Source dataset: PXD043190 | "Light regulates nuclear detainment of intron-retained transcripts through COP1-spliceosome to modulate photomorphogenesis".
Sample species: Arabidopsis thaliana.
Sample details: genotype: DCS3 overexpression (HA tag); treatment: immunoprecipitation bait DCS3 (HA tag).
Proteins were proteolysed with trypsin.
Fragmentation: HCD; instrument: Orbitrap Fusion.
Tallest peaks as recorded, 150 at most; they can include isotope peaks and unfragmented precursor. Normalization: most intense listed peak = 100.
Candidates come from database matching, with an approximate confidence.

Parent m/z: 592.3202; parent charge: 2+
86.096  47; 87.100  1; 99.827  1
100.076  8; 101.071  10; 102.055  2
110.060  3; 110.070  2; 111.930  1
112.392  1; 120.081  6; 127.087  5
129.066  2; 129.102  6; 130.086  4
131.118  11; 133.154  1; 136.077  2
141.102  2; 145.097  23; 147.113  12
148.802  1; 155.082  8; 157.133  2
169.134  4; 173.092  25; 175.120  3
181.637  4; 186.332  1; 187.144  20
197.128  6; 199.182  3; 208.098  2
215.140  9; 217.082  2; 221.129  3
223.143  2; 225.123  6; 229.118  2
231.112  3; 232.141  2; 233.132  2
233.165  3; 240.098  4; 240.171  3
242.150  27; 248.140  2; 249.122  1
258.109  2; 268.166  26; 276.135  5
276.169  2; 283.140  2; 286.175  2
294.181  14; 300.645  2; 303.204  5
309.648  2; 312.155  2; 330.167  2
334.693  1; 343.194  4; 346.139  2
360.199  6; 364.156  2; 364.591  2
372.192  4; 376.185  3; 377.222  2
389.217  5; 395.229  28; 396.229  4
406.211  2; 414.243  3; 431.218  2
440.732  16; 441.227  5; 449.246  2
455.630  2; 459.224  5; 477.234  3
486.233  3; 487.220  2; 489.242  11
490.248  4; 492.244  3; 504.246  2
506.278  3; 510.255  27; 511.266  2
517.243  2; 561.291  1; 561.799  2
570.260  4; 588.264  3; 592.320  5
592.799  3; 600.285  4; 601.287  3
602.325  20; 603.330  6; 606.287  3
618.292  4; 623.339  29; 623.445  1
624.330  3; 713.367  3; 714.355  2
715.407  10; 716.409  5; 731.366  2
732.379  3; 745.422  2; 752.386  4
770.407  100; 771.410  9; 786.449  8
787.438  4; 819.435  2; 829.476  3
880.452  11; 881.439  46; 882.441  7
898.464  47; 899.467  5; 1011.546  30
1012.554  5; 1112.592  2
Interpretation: ATLQFLDTFK - near certain, 99%
Modified residues: none; Calculated monoisotopic mass: 1182.6285 Da; Precursor mass error: -2.2 ppm; Matched intensity: 72%; Bond coverage: 9 of 9; Measured neutral mass: 1182.626 Da; Order taken from the database: none
Annotated peaks:
86.096	immonium L/I
87.100	immonium L/I isotope
101.071	immonium Q
120.081	immonium F
129.102	y1-H2O
130.086	y1-NH3
145.097	a2
147.113	y1
155.082	b2-H2O
173.092	b2
187.144	internal-TL-CO
197.128	internal-TL-H2O
215.140	internal-TL
217.082	internal-DT
221.129	internal-TF-CO
229.118	internal-LD
231.112	internal-TF-H2O
242.150	internal-LQ
248.140	internal-QF-CO
249.122	internal-TF
268.166	b3-H2O
276.135	internal-QF
276.169	y2-H2O
286.175	b3
294.181	y2
312.155	internal-LDT-H2O
330.167	internal-LDT
343.194	internal-TLQ
376.185	internal-FLD
377.222	y3-H2O
389.217	internal-LQF
395.229	y3
440.732	y7-H2O++
441.227	y7-NH3++
477.234	internal-FLDT
492.244	y4-H2O
504.246	internal-QFLD
506.278	y8++
510.255	y4
592.320	precursor++
623.339	y5
752.386	y6-H2O
770.407	y6
771.410	y6 isotope
880.452	y7-H2O
881.439	y7-NH3
882.441	y7-NH3 isotope
898.464	y7
899.467	y7 isotope
1011.546	y8
1012.554	y8 isotope
1112.592	y9